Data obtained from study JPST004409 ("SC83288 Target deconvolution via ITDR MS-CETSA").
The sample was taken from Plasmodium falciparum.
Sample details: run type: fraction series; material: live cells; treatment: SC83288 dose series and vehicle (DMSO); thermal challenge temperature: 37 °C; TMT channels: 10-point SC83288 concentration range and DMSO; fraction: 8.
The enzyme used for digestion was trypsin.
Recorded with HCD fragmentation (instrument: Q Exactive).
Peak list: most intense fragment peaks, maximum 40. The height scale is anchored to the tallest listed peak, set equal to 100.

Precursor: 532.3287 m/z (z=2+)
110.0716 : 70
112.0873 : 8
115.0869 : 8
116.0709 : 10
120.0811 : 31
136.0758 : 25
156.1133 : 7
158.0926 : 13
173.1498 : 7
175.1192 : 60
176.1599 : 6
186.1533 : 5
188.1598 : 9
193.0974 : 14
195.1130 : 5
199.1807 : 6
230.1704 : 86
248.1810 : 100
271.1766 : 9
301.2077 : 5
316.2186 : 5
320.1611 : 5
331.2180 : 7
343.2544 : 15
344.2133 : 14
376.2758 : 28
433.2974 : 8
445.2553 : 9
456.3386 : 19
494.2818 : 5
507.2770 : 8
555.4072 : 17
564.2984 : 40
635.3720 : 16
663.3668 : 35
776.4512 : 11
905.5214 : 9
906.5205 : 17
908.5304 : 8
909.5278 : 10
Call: [+229.1629]-NYGVLLR (confidence 0.99)
Modified residues: a TMT 6/10/11-plex tag on the N-terminus
Calculated monoisotopic mass: 1062.6389 Da
Matched intensity: 44%
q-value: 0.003
Source protein: 60S ribosomal protein L18a (PF3D7_1341200, Q8IDS6)
Protein positions: 83-89
Organism: Plasmodium falciparum
Neutral mass: 1062.643 Da
Ion assignments: intact tag (230.1704); y1 (175.1192); b3 (564.2984); b4 (663.3668); immonium Y (136.0758); a4 (635.3720); b1 (344.2133); y1-NH3 (158.0926); b5 (776.4512); y2-NH3 (271.1766); b2 (507.2770); immonium R-NH3 (112.0873); a1 (316.2186); internal-YGV (320.1611)